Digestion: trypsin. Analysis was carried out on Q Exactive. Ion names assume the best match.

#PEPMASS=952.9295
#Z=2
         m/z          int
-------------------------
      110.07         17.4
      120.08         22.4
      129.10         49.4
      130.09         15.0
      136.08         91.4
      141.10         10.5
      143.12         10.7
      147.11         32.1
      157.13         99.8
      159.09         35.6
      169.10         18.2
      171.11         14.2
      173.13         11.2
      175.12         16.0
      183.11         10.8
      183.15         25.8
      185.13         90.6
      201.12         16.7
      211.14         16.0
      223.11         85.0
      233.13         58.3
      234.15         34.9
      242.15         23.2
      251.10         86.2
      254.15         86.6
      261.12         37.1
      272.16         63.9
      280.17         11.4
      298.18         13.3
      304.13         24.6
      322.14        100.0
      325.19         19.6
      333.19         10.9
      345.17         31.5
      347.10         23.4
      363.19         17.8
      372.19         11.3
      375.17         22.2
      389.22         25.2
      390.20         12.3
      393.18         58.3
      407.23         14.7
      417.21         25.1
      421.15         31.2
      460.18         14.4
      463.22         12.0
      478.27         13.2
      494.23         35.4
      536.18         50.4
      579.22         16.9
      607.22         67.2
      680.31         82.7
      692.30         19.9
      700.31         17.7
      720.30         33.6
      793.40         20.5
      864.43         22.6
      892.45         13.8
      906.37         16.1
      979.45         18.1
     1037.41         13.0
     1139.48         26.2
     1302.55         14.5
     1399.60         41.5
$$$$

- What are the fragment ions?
  129.10 (y1-H2O) | 130.09 (y1-NH3) | 136.08 (immonium Y) | 141.10 (internal-AP-CO) | 147.11 (y1) | 157.13 (a2) | 159.09 (immonium W) | 169.10 (internal-AP) | 173.13 (internal-IS-CO) | 183.11 (internal-IS-H2O) | 185.13 (b2) | 201.12 (internal-IS) | 223.11 (internal-SY-CO) | 233.13 (internal-PY-CO) | 234.15 (y2) | 251.10 (internal-SY) | 254.15 (b3-H2O) | 261.12 (internal-PY) | 272.16 (b3) | 304.13 (internal-SYA-H2O) | 322.14 (internal-SYA) | 345.17 (y3-H2O) | 347.10 (internal-C[Carbamidomethyl]DA) | 363.19 (y3) | 417.21 (b4-H2O) | 421.15 (internal-PYC[Carbamidomethyl]) | 460.18 (internal-C[Carbamidomethyl]DAI) | 494.23 (y4) | 536.18 (internal-PYC[Carbamidomethyl]D) | 607.22 (internal-PYC[Carbamidomethyl]DA) | 680.31 (y5) | 700.31 (y11 2+) | 720.30 (internal-PYC[Carbamidomethyl]DAI) | 793.40 (y6) | 864.43 (y7) | 979.45 (y8) | 1139.48 (y9) | 1302.55 (y10) | 1399.60 (y11)

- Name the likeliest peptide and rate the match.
  1. AISYAPYC[Carbamidomethyl]DAIWMESK: 0.99

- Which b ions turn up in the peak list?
  b2 and b3.